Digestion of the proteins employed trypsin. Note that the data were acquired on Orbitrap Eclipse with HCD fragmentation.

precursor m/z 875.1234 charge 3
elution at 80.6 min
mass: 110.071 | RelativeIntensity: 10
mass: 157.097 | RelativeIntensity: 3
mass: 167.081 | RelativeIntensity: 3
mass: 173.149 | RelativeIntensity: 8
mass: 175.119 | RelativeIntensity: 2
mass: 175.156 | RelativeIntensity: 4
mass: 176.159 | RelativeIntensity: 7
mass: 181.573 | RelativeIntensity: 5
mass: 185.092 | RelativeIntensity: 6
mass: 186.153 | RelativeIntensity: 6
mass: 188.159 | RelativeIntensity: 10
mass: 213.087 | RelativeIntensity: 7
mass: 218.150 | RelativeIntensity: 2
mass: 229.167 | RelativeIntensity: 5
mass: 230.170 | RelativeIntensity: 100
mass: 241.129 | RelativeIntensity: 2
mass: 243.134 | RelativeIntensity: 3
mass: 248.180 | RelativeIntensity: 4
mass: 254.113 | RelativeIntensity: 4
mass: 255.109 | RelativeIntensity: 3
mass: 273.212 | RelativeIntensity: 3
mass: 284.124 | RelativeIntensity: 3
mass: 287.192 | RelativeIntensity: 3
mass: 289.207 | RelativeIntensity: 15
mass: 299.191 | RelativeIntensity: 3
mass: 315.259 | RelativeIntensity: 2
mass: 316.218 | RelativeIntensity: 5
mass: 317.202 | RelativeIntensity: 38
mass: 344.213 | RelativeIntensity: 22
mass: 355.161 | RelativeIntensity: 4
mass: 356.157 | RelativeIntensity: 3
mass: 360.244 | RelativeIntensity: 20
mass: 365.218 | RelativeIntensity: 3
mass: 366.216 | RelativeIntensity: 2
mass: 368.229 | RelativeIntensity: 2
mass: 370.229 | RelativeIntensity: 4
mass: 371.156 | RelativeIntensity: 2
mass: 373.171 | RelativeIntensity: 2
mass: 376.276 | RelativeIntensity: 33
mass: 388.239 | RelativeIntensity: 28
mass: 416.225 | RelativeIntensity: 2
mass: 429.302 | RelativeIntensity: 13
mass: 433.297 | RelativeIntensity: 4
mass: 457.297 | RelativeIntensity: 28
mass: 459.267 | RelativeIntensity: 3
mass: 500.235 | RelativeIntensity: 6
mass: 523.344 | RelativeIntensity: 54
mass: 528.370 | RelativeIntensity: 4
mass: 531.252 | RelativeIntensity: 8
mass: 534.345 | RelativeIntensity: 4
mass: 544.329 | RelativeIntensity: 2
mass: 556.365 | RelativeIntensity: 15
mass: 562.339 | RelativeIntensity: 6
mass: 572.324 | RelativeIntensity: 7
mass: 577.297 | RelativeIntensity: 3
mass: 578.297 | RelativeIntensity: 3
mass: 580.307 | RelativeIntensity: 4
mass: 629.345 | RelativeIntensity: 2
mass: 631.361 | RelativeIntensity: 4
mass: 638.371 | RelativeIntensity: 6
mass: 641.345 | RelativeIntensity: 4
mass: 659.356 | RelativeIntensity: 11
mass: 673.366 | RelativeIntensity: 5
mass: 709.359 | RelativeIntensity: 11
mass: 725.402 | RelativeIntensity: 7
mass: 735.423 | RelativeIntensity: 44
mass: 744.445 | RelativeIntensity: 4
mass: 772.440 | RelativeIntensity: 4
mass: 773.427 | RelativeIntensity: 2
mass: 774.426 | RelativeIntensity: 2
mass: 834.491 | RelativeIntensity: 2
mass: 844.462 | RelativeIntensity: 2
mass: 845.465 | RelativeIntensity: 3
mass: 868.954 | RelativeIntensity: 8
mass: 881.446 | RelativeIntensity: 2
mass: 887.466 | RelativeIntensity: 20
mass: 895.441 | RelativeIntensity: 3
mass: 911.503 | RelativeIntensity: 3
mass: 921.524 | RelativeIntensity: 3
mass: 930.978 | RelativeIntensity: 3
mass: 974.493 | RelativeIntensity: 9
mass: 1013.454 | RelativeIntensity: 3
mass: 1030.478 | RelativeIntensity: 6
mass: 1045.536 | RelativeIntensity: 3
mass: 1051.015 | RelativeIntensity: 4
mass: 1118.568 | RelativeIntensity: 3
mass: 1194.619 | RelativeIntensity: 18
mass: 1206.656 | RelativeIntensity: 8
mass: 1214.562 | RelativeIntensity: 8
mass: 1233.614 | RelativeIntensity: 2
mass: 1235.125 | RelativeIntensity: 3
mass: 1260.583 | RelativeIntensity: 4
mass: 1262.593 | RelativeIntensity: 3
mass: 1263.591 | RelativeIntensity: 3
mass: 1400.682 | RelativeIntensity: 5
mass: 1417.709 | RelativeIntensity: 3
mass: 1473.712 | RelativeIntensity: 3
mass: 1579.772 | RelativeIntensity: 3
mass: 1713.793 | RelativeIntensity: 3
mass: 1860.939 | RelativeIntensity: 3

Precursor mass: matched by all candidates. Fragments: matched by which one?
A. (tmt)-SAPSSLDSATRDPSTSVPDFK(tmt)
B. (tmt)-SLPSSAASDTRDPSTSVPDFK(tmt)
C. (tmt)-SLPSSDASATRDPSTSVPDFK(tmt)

Select A ((tmt)-SAPSSLDSATRDPSTSVPDFK(tmt)). Matched b and y ions per candidate: 21 for A, 14 for B and 16 for C.

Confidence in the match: 0.99
Peak identities: internal PS-CO = 157.097 | internal PS-H2O = 167.081 | internal PS = 185.092 | internal DP = 213.087 | tag ion = 230.170 | a1 = 289.207 | b1 = 317.202 | a2 = 360.244 | b2-H2O = 370.229 | internal PSTS = 373.171 | y1 = 376.276 | b2 = 388.239 | internal SATR = 416.225 | a3 = 457.297 | internal PSSLD = 500.235 | y2 = 523.344 | a4 = 544.329 | b4 = 572.324 | a5 = 631.361 | y3 = 638.371 | b5-H2O = 641.345 | b5 = 659.356 | b12²⁺ = 709.359 | y4 = 735.423 | a6 = 744.445 | b6 = 772.440 | y5 = 834.491 | y14²⁺ = 868.954 | b7 = 887.466 | b16²⁺ = 895.441 | y6 = 921.524 | b8 = 974.493 | b9 = 1045.536 | b19²⁺ = 1051.015 | y19²⁺ = 1118.568 | y9 = 1206.656 | b12-NH3 = 1400.682 | b12 = 1417.709
Likely co-fragmented peptide: (tmt)-NLVPGESVYGEK(tmt) (2+, m/z 875.49): b3 = 556.365 | y3 = 562.339 | y4 = 725.402 | y6 = 911.503 | y9 = 1194.619